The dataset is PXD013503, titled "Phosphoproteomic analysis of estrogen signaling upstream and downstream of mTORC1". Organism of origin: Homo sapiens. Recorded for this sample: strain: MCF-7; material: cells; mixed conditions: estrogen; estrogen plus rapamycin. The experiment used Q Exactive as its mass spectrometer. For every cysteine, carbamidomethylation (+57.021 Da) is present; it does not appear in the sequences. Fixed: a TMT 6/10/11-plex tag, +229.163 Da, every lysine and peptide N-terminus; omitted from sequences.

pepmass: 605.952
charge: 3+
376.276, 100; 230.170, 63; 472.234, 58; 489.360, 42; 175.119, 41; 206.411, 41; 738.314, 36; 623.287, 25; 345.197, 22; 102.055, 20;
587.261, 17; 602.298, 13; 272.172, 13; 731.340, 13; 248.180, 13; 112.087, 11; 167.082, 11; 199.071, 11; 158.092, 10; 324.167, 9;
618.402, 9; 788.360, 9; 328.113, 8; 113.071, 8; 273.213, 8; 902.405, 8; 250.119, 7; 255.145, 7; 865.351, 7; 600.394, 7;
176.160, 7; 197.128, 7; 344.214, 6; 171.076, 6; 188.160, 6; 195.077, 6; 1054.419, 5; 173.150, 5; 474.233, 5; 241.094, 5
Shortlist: {"NEEEGNS[Phospho]EEIK": "almost certain, 99%"}
Modified residues: phosphorylation on S7; Calculated monoisotopic mass: 1814.8341 Da; Species: Homo sapiens
Assignments: y(1) = 376.276, whole tag = 230.170, y(2) = 489.360, immonium E = 102.055, b(3) = 602.298, b(4) = 731.340, y(3) = 618.402, b(5) = 788.360, b(6) = 902.405, y(3)-H2O = 600.394, b(1) = 344.214